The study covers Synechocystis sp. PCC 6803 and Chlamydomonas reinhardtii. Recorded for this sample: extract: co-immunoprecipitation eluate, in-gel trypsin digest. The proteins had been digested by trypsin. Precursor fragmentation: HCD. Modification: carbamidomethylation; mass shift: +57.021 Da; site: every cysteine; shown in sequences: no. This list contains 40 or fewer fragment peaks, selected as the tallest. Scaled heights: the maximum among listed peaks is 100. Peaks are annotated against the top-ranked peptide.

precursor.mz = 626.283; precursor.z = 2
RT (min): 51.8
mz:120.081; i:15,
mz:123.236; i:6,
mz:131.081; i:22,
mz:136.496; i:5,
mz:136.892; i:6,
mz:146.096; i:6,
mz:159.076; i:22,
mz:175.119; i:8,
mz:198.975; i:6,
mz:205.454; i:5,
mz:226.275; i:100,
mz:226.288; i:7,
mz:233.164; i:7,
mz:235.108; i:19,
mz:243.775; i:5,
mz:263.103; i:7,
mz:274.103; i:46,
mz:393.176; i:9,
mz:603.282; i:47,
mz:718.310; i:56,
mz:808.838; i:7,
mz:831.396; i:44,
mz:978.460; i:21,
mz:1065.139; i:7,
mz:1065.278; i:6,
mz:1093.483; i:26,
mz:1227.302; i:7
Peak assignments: 175.119 y1, 603.282 y5, 718.310 y6, 831.396 y7, 978.460 y8, 1093.483 y9, 159.076 b2, 274.103 b3, 131.081 a2, 235.108 internal DF-CO, 263.103 internal DF, 120.081 imm(F)
Proposed sequence: SADFLDGQNER - 99%
Calculated mass: 1250.5527 Da; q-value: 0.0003; Protein's organism: Chlamydomonas reinhardtii; Stretches of unproven order: S1-A2, G7-E10